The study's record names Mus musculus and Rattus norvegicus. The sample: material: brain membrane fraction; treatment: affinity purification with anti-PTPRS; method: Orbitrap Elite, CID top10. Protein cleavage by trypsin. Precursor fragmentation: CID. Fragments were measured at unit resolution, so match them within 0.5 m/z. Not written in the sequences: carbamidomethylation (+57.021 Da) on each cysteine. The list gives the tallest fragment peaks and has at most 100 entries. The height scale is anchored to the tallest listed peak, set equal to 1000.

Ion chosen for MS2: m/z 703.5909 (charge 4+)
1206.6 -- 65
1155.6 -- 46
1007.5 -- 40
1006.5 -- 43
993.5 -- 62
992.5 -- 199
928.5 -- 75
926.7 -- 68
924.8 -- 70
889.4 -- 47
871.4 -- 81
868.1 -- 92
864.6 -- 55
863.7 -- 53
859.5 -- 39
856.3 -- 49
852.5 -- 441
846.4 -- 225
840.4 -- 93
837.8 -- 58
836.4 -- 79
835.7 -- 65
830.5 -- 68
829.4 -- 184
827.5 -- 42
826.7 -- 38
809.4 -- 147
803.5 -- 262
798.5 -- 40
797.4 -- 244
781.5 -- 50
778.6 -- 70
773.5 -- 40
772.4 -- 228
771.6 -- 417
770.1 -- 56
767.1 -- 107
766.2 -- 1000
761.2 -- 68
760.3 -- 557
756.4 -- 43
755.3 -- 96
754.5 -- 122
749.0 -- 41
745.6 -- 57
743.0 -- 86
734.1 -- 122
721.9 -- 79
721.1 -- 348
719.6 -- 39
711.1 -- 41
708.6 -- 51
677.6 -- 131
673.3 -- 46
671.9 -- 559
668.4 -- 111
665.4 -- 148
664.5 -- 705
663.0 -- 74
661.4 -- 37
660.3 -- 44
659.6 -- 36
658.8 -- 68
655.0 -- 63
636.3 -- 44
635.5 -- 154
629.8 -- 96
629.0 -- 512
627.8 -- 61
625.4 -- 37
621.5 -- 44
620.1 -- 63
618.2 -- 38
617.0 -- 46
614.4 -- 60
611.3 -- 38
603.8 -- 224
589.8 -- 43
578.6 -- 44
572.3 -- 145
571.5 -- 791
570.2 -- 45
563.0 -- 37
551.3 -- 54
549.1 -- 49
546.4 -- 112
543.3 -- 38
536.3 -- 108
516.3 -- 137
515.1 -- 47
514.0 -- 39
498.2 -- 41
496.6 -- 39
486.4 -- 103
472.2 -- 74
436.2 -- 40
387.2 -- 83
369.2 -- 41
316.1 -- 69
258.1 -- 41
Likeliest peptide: SGLEEPGKDGDGQTLAN[+0.9840]GLGPVGESNRR
Estimated confidence: fairly confident
Modified residues: deamidation on N17
Error: -3.1 ppm
Matched intensity: 45%
Protein match: Liprin-alpha-3 (Ppfia3, P60469)
Protein positions: 207-234
Neutral mass: 2810.334 Da
Explained peaks: y23³⁺ at 766.2, y11²⁺ at 571.5, y13²⁺ at 664.5, y20³⁺ at 671.9, y12²⁺ at 629.0, y25³⁺ at 852.5, y15²⁺ at 771.6, y14²⁺ at 721.1, y24³⁺ at 809.4, b5 at 516.3, b14-H2O²⁺ at 677.6, b15-H2O²⁺ or y22³⁺ at 734.1, b15²⁺ at 743.0, b4 at 387.2, b3 at 258.1, b5-H2O at 498.2, b4-H2O at 369.2